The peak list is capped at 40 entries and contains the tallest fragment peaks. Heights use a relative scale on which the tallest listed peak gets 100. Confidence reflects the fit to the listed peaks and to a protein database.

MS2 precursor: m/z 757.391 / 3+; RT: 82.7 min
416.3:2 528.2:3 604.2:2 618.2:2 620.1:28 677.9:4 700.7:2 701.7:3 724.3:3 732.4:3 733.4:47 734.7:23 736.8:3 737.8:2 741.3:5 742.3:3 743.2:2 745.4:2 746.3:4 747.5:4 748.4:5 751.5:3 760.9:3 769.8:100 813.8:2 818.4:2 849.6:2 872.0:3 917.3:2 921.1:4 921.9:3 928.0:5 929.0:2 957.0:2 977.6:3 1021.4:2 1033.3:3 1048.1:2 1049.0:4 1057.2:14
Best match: no peptide assigned
Neutral mass: 2269.151 Da

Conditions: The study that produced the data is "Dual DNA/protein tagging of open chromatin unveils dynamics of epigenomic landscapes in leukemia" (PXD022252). Sample origin: Homo sapiens. Digestion: trypsin. These are CID spectra acquired on LTQ Orbitrap. Fragment tolerance: 0.5 m/z.